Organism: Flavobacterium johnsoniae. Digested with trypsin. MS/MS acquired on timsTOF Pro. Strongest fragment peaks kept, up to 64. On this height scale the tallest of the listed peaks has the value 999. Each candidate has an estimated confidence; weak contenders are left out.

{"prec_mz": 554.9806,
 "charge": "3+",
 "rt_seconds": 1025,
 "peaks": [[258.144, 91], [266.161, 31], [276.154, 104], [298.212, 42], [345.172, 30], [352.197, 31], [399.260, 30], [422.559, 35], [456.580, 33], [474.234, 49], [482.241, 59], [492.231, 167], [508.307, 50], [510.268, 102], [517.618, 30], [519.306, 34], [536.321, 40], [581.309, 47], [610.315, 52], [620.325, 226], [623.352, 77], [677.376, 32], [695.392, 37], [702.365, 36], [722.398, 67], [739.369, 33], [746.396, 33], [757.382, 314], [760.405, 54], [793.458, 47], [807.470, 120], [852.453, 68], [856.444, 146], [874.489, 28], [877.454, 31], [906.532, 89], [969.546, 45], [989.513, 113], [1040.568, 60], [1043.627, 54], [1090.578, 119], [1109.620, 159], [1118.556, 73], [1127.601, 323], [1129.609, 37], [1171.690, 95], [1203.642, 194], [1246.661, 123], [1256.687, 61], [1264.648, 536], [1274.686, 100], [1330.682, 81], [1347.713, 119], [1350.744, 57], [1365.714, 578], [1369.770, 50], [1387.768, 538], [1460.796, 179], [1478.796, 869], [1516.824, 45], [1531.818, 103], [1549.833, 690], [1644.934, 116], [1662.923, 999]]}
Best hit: LALTHSALVHKTDEK [0.99]
Modifications: none | Precursor error: +5.9 ppm | Intensity explained: 77% | Species: Flavobacterium johnsoniae | Measured neutral mass: 1661.920 Da
Fragment matches: 276.154 (y2), 492.231 (y4), 620.325 (y5), 757.382 (y6), 856.444 (y7), 969.546 (y8), 1040.568 (y9), 1127.601 (y10), 1264.648 (y11), 1365.714 (y12), 1478.796 (y13), 1549.833 (y14), 298.212 (b3), 399.260 (b4), 536.321 (b5), 623.352 (b6), 807.470 (b8), 906.532 (b9), 1171.690 (b11), 1387.768 (b13), 1516.824 (b14), 258.144 (y2-H2O), 739.369 (y6-H2O), 1246.661 (y11-H2O), 1347.713 (y12-H2O), 1460.796 (y13-H2O), 1531.818 (y14-H2O), 1369.770 (b13-H2O), 1662.923 (precursor), 266.161 (internal HK), 352.197 (internal LTH)